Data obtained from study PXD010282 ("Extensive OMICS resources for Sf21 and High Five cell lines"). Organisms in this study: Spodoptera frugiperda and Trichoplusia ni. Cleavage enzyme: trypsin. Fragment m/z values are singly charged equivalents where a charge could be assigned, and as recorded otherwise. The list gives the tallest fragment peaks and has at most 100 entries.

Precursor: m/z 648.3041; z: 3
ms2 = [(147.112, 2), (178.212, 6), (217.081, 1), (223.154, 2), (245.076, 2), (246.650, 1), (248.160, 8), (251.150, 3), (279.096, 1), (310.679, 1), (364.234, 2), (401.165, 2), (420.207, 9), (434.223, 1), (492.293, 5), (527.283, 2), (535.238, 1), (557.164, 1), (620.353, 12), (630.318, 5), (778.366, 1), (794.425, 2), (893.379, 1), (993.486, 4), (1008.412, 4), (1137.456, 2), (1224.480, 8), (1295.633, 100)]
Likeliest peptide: HILQQVSEDDTNETADK
Conf.: high
Modifications: none | Formula: C79H127N23O34 | Monoisotopic mass: 1941.8916 Da | Precursor error: -0.6 ppm | Share of listed intensity explained: 24% | Bond coverage: 10 of 16 | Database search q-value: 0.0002 | From protein: Zinc finger protein 501-like (LOC113508031, A0A7E5X332) | Location: 379-395 | Taxon: Trichoplusia ni
Peak annotations:
y1 147.112
a2 223.154
b4^2 246.650
b2 251.150
b5^2 310.679
b3 364.234
y4 434.223
b4 492.293
b5 620.353
y8 893.379
y9 1008.412
y10 1137.456
y11 1224.480